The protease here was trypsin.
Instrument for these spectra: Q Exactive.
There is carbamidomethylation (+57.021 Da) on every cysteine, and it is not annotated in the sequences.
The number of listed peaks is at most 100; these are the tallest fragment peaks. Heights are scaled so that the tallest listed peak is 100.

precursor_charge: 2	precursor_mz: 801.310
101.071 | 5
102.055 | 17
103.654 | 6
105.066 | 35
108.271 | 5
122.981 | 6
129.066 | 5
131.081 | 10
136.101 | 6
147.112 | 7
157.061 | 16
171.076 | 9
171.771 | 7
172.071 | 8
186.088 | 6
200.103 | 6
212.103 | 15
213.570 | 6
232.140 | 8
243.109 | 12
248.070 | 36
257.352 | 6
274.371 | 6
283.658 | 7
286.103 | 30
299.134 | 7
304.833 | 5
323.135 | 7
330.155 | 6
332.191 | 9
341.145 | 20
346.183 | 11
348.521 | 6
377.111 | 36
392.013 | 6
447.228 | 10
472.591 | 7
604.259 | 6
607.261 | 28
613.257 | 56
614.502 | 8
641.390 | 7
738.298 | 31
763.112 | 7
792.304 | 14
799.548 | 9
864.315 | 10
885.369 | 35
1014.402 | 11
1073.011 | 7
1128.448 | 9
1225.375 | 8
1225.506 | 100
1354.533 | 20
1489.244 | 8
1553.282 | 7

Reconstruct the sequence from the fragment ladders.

Neutral precursor mass: 1600.605 Da, from m/z 801.310 at charge 2+.

y series, read from the C-terminus, beginning at water plus a proton (19.018):
y2 232.140: +213.122 = a mass that would fit G + R, or N + V
y3 346.183: +114.043 = N
y4 447.228: +101.045 = T
y5 607.261: +160.033 = C(+57.02)
y6 738.298: +131.037 = M
y7 885.369: +147.071 = F
y8 1014.402: +129.033 = E
y9 1128.448: +114.046 = N
y10 1225.506: +97.058 = P
From: last y ion; to: whole peptide (MH+); difference: 376.11 = residues not identified by this step

Reading the b ions from the N-terminus, with a proton (1.007) as the start:
b2 248.070: +247.063 = a mass that would fit C(+57.02) + S
b3 377.111: +129.041 = E
b ion 864.315: +487.204 = residues not identified by this step

Result: [247.063]EPNEFMCTN[213.122], incomplete where a mass is shown.

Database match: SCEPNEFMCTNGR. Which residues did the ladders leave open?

247.063 Da is SC(cam), whose residues add up to 247.063.
213.122 Da is GR, whose residues add up to 213.123.
Whole peptide: calculated 1600.607 Da, measured 1600.605.

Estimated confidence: very strong
Annotated peaks:
  232.140 y2
  346.183 y3
  447.228 y4
  607.261 y5
  738.298 y6
  885.369 y7
  1014.402 y8
  1128.448 y9
  1225.506 y10
  613.257 y10 2+
  248.070 b2
  377.111 b3
  864.315 b7
  792.304 precursor-H2O 2+
  172.071 NG internal
  212.103 PN internal
  323.135 EPN-H2O internal
  341.145 EPN internal
  102.055 imm E